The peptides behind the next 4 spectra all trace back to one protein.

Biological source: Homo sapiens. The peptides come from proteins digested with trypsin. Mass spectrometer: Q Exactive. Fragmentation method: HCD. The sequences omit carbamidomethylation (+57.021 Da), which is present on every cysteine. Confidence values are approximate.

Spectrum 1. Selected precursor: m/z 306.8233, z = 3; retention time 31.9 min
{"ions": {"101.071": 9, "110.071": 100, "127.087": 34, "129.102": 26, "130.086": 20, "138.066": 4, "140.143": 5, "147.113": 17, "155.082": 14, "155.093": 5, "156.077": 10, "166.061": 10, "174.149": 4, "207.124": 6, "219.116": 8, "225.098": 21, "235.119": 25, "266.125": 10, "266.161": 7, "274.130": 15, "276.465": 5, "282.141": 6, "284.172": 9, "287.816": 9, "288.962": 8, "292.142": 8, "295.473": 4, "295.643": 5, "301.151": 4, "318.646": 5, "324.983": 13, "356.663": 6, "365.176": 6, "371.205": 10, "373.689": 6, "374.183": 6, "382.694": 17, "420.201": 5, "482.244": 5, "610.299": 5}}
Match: GPHQQSHK 99%
Peaks accounted for: y1 at 147.113, y2 at 284.172, y3 at 371.205, y6^2+ at 382.694, y7^3+ at 287.816, b2 at 155.082, b3 at 292.142, b4 at 420.201, y1-H2O at 129.102, y1-NH3 at 130.086, y2-H2O at 266.161, y5-NH3 at 610.299, y6-H2O^2+ at 373.689, y6-NH3^2+ at 374.183, b3-H2O at 274.130, a2 at 127.087, parent-NH3^3+ at 301.151, internal PH-CO at 207.124, internal SH at 225.098, internal PH at 235.119, internal HQ at 266.125, immonium Q at 101.071, immonium H at 110.071

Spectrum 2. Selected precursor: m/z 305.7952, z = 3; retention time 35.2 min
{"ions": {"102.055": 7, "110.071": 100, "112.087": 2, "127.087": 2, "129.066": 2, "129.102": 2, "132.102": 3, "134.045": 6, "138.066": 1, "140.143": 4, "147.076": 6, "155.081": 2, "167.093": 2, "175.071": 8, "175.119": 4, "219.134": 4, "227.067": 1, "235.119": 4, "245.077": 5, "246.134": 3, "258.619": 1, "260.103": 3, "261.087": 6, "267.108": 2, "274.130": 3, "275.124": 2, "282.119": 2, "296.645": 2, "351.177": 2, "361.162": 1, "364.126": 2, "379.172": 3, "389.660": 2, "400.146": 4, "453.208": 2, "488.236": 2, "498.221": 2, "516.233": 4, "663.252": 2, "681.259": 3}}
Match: HPGSHHED 99%
Peaks accounted for: y1 at 134.045, y3 at 400.146, y6 at 681.259, y7^2+ at 389.660, b2 at 235.119, b4 at 379.172, b5 at 516.233, b5^2+ at 258.619, y2-H2O at 245.077, y4-H2O^2+ at 260.103, y6-H2O at 663.252, b3-H2O at 274.130, b4-H2O at 361.162, b5-H2O at 498.221, a4 at 351.177, a5 at 488.236, internal PG-CO at 127.087, internal PG at 155.081, internal HE at 267.108, internal HH at 275.124, internal GSH at 282.119, immonium E at 102.055, immonium H at 110.071

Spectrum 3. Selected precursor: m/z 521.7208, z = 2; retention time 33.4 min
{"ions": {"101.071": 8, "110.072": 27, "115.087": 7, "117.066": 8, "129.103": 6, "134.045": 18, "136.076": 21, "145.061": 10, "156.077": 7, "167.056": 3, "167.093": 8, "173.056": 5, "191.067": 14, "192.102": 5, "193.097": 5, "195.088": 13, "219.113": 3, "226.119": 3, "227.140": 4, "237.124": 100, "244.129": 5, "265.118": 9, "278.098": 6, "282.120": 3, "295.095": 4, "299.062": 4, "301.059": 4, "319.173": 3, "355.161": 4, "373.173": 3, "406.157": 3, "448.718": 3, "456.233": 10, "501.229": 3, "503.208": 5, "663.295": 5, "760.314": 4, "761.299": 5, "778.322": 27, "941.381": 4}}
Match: TYDKEQSGD 99%
Peaks accounted for: y1 at 134.045, y2 at 191.067, y3 at 278.098, y4 at 406.157, y6 at 663.295, y7 at 778.322, y8 at 941.381, b2 at 265.118, y2-H2O at 173.056, y7-H2O at 760.314, y7-NH3 at 761.299, a2 at 237.124, internal SG-CO at 117.066, internal SG at 145.061, internal DK at 244.129, internal DKE-H2O at 355.161, internal DKE at 373.173, internal DKEQ at 501.229, immonium Q at 101.071, immonium Y at 136.076

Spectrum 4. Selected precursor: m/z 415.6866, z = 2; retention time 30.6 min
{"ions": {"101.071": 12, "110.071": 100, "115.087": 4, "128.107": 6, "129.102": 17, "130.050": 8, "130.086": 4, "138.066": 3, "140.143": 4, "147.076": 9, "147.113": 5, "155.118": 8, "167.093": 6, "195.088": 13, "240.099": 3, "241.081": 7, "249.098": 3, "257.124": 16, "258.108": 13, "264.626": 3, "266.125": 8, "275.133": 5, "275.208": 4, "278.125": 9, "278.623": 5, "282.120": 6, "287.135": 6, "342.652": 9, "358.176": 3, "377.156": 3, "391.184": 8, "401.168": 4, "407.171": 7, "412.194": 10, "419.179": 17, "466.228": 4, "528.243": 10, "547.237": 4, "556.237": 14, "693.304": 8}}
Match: HGSHHQQ 99%
Peaks accounted for: y1 at 147.076, y2 at 275.133, y3 at 412.194, y6 at 693.304, b2 at 195.088, b3 at 282.120, b4 at 419.179, b5 at 556.237, b5^2+ at 278.623, b6^2+ at 342.652, y1-NH3 at 130.050, y2-H2O at 257.124, y2-NH3 at 258.108, b4-H2O at 401.168, a2 at 167.093, a4 at 391.184, a5 at 528.243, parent-NH3^2+ at 407.171, internal HQ at 266.125, immonium Q at 101.071, immonium H at 110.071

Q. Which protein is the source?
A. Filaggrin (FLG, P20930).